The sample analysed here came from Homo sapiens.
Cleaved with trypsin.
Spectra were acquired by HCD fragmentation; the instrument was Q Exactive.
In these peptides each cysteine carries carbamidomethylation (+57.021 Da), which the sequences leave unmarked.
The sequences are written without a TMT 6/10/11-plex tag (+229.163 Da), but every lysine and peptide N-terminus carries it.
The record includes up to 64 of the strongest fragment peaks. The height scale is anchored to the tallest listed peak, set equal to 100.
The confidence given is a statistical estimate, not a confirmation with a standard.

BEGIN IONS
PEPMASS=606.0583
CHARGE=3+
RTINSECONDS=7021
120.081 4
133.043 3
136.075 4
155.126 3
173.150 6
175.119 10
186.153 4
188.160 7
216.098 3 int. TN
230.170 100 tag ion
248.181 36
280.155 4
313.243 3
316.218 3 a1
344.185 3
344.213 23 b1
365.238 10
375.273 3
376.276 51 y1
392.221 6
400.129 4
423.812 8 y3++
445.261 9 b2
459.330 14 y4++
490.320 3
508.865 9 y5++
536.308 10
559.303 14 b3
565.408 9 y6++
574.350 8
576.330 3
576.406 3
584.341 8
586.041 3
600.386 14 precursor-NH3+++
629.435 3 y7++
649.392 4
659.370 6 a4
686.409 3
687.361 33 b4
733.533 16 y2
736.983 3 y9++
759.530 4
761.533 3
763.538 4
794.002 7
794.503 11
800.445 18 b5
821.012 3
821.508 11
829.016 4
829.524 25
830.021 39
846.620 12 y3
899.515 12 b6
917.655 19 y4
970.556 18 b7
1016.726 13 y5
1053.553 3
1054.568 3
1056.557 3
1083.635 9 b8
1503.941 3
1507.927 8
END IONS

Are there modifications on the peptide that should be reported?
No reportable modification.

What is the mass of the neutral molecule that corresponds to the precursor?
1815.153 Da, from (m/z − 1.00728) × 3.

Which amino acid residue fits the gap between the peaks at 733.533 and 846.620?
Spacing 113.087 -> leucine or isoleucine (L/I), residue mass 113.084.

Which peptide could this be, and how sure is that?
NTNQIVAIKK - firm, 99%

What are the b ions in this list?
b1, b2, b3, b4, b5, b6, b7 and b8.